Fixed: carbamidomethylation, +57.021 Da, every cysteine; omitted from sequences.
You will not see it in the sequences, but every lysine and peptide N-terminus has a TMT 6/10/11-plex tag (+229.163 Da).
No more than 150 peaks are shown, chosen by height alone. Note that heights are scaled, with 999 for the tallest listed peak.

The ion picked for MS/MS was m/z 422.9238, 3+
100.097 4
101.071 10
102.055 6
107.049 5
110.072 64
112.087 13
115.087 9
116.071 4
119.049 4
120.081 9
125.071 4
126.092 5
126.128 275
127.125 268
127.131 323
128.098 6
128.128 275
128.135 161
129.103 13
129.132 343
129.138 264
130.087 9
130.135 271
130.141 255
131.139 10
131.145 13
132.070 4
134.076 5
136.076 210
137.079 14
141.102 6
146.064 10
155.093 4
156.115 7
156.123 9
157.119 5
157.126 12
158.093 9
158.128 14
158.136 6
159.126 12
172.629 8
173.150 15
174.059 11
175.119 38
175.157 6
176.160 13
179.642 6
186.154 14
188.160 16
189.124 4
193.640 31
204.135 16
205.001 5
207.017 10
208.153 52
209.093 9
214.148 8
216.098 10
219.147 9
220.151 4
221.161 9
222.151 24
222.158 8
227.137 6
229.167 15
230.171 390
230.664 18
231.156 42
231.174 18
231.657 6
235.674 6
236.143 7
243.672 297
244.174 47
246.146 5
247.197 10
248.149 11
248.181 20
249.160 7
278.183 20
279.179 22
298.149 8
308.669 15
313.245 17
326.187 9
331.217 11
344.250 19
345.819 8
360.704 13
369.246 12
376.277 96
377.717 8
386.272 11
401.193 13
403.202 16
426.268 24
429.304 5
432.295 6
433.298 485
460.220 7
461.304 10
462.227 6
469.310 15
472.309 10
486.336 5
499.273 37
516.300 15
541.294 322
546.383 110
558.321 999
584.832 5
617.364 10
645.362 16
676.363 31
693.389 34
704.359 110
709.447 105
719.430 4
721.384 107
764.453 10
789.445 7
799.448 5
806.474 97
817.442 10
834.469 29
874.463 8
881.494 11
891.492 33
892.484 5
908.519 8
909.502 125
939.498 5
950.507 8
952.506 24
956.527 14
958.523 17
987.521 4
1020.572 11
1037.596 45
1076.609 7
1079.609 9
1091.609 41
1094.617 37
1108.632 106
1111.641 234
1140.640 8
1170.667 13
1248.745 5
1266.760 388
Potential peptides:
1. RGDYLGK 99%
Modifications: only the fixed ones
Calculated monoisotopic mass: 1265.7498 Da
Precursor mass error: -0.2 ppm
Bonds covered: 6 of 6
Protein match: CTP synthase 2 (CTPS2, Q9NRF8)
Matched peaks: immonium R-NH3 112.087 | reporter 126.128 | reporter 127.125 | reporter 127.131 | reporter 128.128 | reporter 128.135 | reporter 129.132 | reporter 129.138 | reporter 130.135 | reporter 130.141 | reporter 131.139 | reporter 131.145 | immonium Y 136.076 | immonium Y iso1 137.079 | b1++ 193.640 | b2++ 222.151 | whole tag 230.171 | whole tag iso1 231.174 | y1 376.277 | b1 386.272 | b2-NH3 426.268 | y2 433.298 | b3-NH3 541.294 | y3 546.383 | b3 558.321 | a4 693.389 | b4-NH3 704.359 | y4 709.447 | b4 721.384 | a5 806.474 | b5-NH3 817.442 | b5 834.469 | b6-NH3 874.463 | y6 881.494 | b6 891.492 | precursor 1266.760

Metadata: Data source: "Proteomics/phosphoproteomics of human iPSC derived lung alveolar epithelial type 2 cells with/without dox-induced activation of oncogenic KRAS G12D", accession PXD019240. The material is from Homo sapiens. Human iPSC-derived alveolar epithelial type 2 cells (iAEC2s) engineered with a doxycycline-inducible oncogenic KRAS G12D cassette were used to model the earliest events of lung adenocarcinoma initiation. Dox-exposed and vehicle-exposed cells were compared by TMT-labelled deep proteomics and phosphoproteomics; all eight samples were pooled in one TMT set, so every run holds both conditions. The sample: strain: iPSC line with NKX2-1 GFP and SFTPC tdTomato reporters; material: iPSC-derived alveolar epithelial type 2 cells; genotype: doxycycline-inducible KRAS G12D in AAVS1; extract: whole proteome; tmt mix: doxycycline vs vehicle. Enzyme: trypsin. The spectra were recorded on Q Exactive HF-X. Fragment peaks have been charge-reduced to 1+ wherever their charge could be determined.